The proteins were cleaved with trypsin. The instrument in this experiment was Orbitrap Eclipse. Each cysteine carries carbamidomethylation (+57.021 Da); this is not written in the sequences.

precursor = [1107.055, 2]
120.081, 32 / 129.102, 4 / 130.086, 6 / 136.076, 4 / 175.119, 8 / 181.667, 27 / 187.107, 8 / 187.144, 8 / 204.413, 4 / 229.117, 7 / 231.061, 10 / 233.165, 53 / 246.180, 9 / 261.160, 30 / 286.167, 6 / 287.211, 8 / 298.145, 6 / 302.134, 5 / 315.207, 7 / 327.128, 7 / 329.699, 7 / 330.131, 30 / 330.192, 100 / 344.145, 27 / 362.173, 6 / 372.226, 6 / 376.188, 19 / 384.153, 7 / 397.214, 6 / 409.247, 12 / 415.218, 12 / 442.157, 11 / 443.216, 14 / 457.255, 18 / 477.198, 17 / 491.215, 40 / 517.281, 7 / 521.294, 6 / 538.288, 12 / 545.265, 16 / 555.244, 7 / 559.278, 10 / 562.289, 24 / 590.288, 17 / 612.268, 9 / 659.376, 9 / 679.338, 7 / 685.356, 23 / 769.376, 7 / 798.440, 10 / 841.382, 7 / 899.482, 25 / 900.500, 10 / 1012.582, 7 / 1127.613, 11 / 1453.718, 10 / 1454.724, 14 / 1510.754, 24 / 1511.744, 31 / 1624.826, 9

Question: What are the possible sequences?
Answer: FLDDVLGPNDDITLFEYVK [99%]

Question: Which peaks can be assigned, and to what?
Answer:
- 246.180: y2+
- 409.247: y3+
- 538.288: y4+
- 685.356: y5+
- 798.440: y6+
- 899.482: y7+
- 1012.582: y8+
- 1127.613: y9+
- 1453.718: y12+
- 1510.754: y13+
- 261.160: b2+
- 376.188: b3+
- 491.215: b4+
- 590.288: b5+
- 129.102: y1-H2O+
- 130.086: y1-NH3+
- 1511.744: b14-NH3+
- 233.165: a2+
- 562.289: a5+
- 229.117: int(LD)
- 231.061: int(DD)
- 327.128: int(PND)
- 330.131: int(DDV)
- 344.145: int(LDD)
- 384.153: int(GPND)
- 442.157: int(PNDD)
- 443.216: int(LDDV)
- 555.244: int(PNDDI)
- 120.081: imm. F
- 136.076: imm. Y
- 1454.724: y12+ 13C